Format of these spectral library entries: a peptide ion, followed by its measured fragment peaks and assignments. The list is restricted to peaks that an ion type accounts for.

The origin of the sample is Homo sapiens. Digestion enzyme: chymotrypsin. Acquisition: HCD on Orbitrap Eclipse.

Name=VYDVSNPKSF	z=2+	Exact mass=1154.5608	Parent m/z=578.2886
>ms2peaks
• 120.080/40 = imm(F)
• 136.075/100 = imm(Y)
• 166.085/37 = y1
• 235.142/98 = a2
• 263.137/23 = b2
• 378.164/41 = b3
• 381.210/17 = y3
• 478.261/81 = y4
• 679.333/33 = y6
• 893.426/62 = y8
• 1056.492/27 = y9
Conf.: confident

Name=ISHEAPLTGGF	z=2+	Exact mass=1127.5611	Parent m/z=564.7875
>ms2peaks
• 120.081/56 = imm(F)
• 166.086/100 = y1
• 173.129/14 = a2
• 201.123/17 = b2
• 216.098/18 = internal TGG
• 223.108/44 = y2
• 280.131/15 = y3
• 329.184/17 = internal LTGG
• 354.143/9 = internal SHE
• 425.180/14 = internal SHEA
• 467.229/20 = b4
• 538.266/50 = b5
• 635.325/15 = b6
• 748.404/21 = b7
• 963.503/11 = b10
Conf.: confident

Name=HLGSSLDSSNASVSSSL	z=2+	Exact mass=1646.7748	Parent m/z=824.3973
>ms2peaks
• 175.071/30 = internal SS
• 201.123/49 = y2-H2O
• 219.134/69 = y2
• 251.150/29 = b2
• 535.249/41 = b11++
• 569.761/26 = b12-H2O++
• 595.318/37 = b6
• 710.346/53 = b7
• 797.386/23 = b8
• 866.406/24 = b9-H2O
• 884.412/26 = b9
• 998.456/37 = b10
• 1069.491/59 = b11
• 1138.515/100 = b12-H2O
• 1156.524/65 = b12
• 1237.580/42 = b13-H2O
• 1255.593/41 = b13
Conf.: confident

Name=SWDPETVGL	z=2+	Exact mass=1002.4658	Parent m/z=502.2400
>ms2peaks
• 132.102/70 = y1
• 159.092/26 = imm(W)
• 171.113/14 = y2-H2O
• 189.123/100 = y2
• 246.124/27 = a2
• 274.119/25 = b2
• 310.140/54 = internal PET-H2O
• 328.151/35 = internal PET
• 342.130/12 = internal DPE
• 371.137/11 = b3-H2O
• 389.146/17 = b3
• 427.218/11 = internal PETV
• 698.279/19 = b6-H2O
• 716.292/21 = b6
Conf.: confident

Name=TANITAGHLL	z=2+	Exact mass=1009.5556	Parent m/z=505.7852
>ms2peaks
• 145.097/100 = a2
• 173.092/70 = b2
• 287.135/65 = b3
• 382.244/20 = y3
• 439.266/24 = y4
• 510.303/26 = y5
• 593.340/21 = y6-H2O
• 611.350/87 = y6
• 724.433/21 = y7
• 838.475/35 = y8
Conf.: confident

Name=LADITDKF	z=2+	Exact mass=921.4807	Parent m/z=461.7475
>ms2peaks
• 120.080/100 = imm(F)
• 157.133/32 = a2
• 166.086/67 = y1
• 185.128/14 = b2
• 294.181/16 = y2
• 300.156/11 = b3
• 510.255/11 = y4
• 738.367/15 = y6
• 809.405/12 = y7
Conf.: confident